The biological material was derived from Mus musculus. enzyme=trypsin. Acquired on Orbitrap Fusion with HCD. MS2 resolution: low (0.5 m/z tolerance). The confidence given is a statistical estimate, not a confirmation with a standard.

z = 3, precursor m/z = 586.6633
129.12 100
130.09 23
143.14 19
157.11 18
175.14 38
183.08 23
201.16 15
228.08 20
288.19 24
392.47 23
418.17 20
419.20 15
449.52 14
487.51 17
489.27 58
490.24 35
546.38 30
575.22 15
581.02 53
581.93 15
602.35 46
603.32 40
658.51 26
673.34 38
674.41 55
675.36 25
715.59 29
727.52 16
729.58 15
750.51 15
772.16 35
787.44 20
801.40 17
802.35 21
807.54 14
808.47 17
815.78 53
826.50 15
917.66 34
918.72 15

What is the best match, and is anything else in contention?
KSLNGTIEQLKEELR (near certain, 99%)

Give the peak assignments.
157.11: y1-18; 175.14: y1; 288.19: y2; 449.52: y7-18^2+; 546.38: y4; 581.02: prec-18^3+; 658.51: y11^2+; 674.41: y5; 675.36: y5 13C; 715.59: y12^2+; 772.16: y13^2+; 787.44: y6; 815.78: y14^2+